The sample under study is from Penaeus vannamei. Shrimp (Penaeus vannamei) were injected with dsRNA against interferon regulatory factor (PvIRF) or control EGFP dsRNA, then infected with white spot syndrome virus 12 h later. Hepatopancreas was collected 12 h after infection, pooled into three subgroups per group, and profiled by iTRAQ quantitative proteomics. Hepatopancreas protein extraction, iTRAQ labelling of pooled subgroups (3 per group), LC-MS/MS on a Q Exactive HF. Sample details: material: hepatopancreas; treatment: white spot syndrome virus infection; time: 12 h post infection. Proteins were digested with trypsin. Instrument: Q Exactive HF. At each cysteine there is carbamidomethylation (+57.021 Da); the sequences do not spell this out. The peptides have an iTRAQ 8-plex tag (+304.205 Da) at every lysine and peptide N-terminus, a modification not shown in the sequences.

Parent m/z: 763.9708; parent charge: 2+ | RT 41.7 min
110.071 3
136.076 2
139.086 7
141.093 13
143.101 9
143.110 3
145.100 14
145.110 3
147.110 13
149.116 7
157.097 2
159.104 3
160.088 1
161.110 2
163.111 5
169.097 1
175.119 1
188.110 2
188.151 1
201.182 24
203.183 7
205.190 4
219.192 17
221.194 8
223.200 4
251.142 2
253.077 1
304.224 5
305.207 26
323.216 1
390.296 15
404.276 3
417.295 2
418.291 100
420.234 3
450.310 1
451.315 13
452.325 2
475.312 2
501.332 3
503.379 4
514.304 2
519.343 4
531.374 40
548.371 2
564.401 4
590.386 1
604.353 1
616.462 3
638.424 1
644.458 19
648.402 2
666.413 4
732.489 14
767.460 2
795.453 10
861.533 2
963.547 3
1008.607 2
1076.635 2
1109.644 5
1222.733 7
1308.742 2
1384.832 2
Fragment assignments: y1 +K 451.315; y2 +L 564.401; y4 +PA 732.489; y5 +E 861.533; y6 +F 1008.607; y7 +T 1109.644; b1 +I 418.291; b2 +T 519.343; b3 +F 666.413; b4 +E 795.453; b6 +PA 963.547; b7 +L 1076.635; b2-H2O 501.332; b3-H2O 648.402; a1 390.296; a3 638.424; a4 767.460
Peptide: ITFEPALK
Match probability: 99%
PTMs: only the fixed ones | Monoisotopic mass: 1525.9329 Da | Explained intensity: 39% | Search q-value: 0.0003 | From protein: Large ribosomal subunit protein uL24m (C7M84_014256, A0A423STT4) | Protein positions: 191-198 | Species: Penaeus vannamei | Precursor neutral mass: 1525.927 Da